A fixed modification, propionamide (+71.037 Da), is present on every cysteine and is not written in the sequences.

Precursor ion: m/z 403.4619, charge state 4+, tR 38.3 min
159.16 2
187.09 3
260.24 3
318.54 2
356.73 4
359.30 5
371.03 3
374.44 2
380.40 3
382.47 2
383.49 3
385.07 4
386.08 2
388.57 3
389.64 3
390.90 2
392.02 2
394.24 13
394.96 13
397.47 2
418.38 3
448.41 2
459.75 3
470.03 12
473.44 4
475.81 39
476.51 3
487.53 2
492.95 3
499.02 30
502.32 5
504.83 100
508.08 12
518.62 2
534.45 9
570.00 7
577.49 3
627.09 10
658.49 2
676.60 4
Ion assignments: {"260.24": "y2 +IK", "359.30": "y3 +V", "473.44": "y4 +N", "658.49": "y6 +NA", "394.96": "y10 3+", "475.81": "y13 3+ +GAD", "504.83": "y14 3+ +S", "187.09": "b2 +VS", "534.45": "b10 2+", "570.00": "b11 2+ +A", "627.09": "b12 2+ +N"}
Sequence: VSGADRHETNANVIK
ID confidence: firm
Other candidates: none
PTMs: none; Bonds covered: 8 of 14; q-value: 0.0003; Source protein: N-acetylmuramoyl-L-alanine amidase,autolysin cwp6 (cwp6, Q183L9); Measured neutral mass: 1609.818 Da; Residues the ladder does not order: G3-D5, R6-T9, I14-K15

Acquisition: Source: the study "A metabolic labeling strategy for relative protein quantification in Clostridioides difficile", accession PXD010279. The specimen is from Clostridioides difficile 630. Recorded for this sample: strain: 630Δerm; material: cells; extract: cytosolic protein fraction; medium: brain heart infusion (BHI) complex medium; time: late exponential phase; internal standard: 15N-labelled cells grown on 15N-CDCM. The digest was prepared with trypsin. Mass spectrometer: LTQ Orbitrap Velos. Fragmentation method: CID. Expect fragment mass errors of up to 0.5 m/z.